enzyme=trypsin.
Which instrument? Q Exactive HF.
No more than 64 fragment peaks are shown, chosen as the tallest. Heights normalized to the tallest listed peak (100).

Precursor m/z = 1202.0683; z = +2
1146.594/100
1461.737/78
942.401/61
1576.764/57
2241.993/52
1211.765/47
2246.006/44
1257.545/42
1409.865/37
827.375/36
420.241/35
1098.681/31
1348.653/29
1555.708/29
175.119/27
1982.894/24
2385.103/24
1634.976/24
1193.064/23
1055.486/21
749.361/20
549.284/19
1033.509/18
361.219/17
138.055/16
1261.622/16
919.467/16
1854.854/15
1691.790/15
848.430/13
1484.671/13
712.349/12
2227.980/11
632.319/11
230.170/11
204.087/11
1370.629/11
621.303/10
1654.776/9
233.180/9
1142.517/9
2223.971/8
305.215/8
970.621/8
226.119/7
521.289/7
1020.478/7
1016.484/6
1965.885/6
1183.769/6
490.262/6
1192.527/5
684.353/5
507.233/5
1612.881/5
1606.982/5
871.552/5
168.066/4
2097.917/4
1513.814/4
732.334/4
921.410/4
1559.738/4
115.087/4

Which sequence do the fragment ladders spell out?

In neutral form, the 2+ precursor at m/z 1202.0683 has a mass of 2402.122 Da.

Stepping through the y ions from the C-terminus, beginning from water plus a proton (19.018):
y1 175.119: +156.101 = R
y3 361.219: +186.100 = possibly S + V (order not shown)
y4 490.262: +129.043 = E
y5 621.303: +131.041 = M
y6 749.361: +128.058 = Q
y7 848.430: +99.069 = V
y8 919.467: +71.037 = A
y9 1033.509: +114.042 = N
y10 1146.594: +113.085 = L/I
y11 1261.622: +115.028 = D
y12 1348.653: +87.031 = S
y13 1461.737: +113.084 = L/I
y14 1576.764: +115.027 = D
y15 1691.790: +115.026 = D
y16 1854.854: +163.064 = Y
Spacing between the final y ion and MH+: 548.28 = possibly D + E, or M(+15.99) + P, after taking off the terminal +304.21 (order not shown)

Here is the b series, read from the N-terminus and starting from a proton (1.007):
b1 420.241: +419.234 = D with the terminal +304.21
b2 549.284: +129.043 = E
b3 712.349: +163.065 = Y
b4 827.375: +115.026 = D
b5 942.401: +115.026 = D
b6 1055.486: +113.085 = L/I
b7 1142.517: +87.031 = S
b8 1257.545: +115.028 = D
b9 1370.629: +113.084 = L/I
b10 1484.671: +114.042 = N
b11 1555.708: +71.037 = A
b12 1654.776: +99.068 = V

Putting the steps together: [+304.2071]-DEYDDLSDLNAVQME<186.100>R. This is not a full sequence. Any L could be I.

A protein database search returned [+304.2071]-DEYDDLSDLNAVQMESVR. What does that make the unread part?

186.100 = SV (calculated 186.100)
The whole peptide comes to 2402.123 Da, against 2402.122 measured.

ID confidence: 99%
Peak assignments: 1146.594 (y10), 1461.737 (y13), 942.401 (b5), 1576.764 (y14), 1257.545 (b8), 827.375 (b4), 420.241 (b1), 1348.653 (y12), 1555.708 (b11), 175.119 (y1), 1193.064 (parent-H2O 2+), 1055.486 (b6), 749.361 (y6), 549.284 (b2), 1033.509 (y9), 361.219 (y3), 1261.622 (y11), 919.467 (y8), 1854.854 (y16), 1691.790 (y15), 848.430 (y7), 1484.671 (b10), 712.349 (b3), 1370.629 (b9), 621.303 (y5), 1654.776 (b12), 1142.517 (b7), 305.215 (intact tag), 521.289 (a2), 1016.484 (y9-NH3), 1965.885 (y17-H2O), 490.262 (y4), 684.353 (a3), 732.334 (y6-NH3), 1559.738 (y14-NH3)